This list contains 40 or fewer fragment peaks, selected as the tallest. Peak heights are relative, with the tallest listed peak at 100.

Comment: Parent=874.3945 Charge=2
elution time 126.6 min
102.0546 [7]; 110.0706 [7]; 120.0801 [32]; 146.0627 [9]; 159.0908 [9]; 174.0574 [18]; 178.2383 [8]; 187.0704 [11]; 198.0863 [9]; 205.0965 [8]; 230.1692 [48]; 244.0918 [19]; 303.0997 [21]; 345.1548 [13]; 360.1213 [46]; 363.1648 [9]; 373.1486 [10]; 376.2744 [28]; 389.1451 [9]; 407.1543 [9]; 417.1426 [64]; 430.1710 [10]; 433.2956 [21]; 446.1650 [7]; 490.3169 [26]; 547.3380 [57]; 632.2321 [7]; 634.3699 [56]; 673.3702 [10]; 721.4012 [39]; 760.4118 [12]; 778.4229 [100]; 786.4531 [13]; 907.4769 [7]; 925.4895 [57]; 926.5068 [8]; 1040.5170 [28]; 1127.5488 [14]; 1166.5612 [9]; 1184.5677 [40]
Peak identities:
376.2744 → y1
433.2956 → y2
490.3169 → y3
547.3380 → y4
634.3699 → y5
721.4012 → y6
778.4229 → y7
925.4895 → y8
1040.5170 → y9
1127.5488 → y10
1184.5677 → y11
174.0574 → b1
303.0997 → b2
360.1213 → b3
417.1426 → b4
760.4118 → y7-H2O
907.4769 → y8-H2O
1166.5612 → y11-H2O
146.0627 → a1
389.1451 → a4
187.0704 → EG internal
205.0965 → GF internal
244.0918 → EGG internal
407.1543 → FGSD internal
102.0546 → imm E
120.0801 → imm F
230.1692 → cleaved tag
Sequences that fit:
1. [+42.0106]-MEGGFGSDFGSSGGGK[+229.1629] (99%)
Molecular formula: C71[13C]4H111N18[15N]O27S | Calculated mass: 1746.7722 Da | Precursor error: +1.3 ppm | Backbone bonds with an ion: 15 of 15 | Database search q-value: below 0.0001 | Protein: Mitochondrial import inner membrane translocase subunit (TIMM13, A0ABI7YMX0) | Protein positions: 1-16 | Residues the ladder does not order: none

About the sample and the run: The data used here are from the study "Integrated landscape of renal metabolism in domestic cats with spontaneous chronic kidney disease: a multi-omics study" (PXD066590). The sample was sourced from Felis catus. Sample details: material: kidney cortex. The peptides come from proteins digested with trypsin. Measured on Orbitrap Fusion Lumos.